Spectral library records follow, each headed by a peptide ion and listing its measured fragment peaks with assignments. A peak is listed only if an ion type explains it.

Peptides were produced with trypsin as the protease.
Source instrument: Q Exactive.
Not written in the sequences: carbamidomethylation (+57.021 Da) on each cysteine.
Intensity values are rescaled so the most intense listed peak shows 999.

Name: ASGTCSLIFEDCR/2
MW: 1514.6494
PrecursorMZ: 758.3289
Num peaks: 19
159.08 187 b2
175.12 70 y1
183.11 49 int(SL-H2O)
198.09 77 b3-H2O
201.12 54 int(SL)
216.10 49 b3
233.16 359 int(IF-CO)
261.16 136 int(IF)
299.13 73 b4-H2O
317.14 68 b4
335.15 981 y2
433.15 46 y3-NH3
450.17 156 y3
579.21 206 y4
726.28 999 y5
839.37 855 y6
952.45 356 y7
1039.49 561 y8
1199.51 367 y9
ID confidence: confident

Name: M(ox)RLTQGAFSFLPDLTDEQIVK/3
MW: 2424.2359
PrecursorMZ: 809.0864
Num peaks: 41
185.09 62 int(PD-CO)
207.11 74 int(FS-CO)
213.09 213 int(PD)
217.10 99 int(FS-H2O)
235.11 87 int(FS)
246.18 72 y2
326.17 104 int(LPD)
352.18 33 b6++
359.26 35 y3
373.13 46 int(DEQ)
387.70 55 b7++
427.21 37 int(PDLT)
474.18 51 int(TDEQ)
487.32 69 y4
495.74 141 b9-H2O++
504.75 41 b9++
542.24 107 int(PDLTD)
579.30 141 y10++
616.36 103 y5
646.33 61 b5
671.29 45 int(PDLTDE)
703.35 89 b6
710.39 47 b7-CH4SO
731.39 81 y6
774.39 296 b7
832.44 156 y7
893.46 37 a8
921.45 95 b8
944.49 40 b9-CH4SO
945.51 166 y8
990.48 258 b9-H2O
1008.49 159 b9
1060.55 127 y9
1091.56 89 b10-CH4SO
1139.58 43 y10-H2O
1155.55 236 b10
1157.60 999 y10
1204.63 76 b11-CH4SO
1240.64 78 a11
1268.64 145 b11
1269.64 161 b11 isotope
ID confidence: confident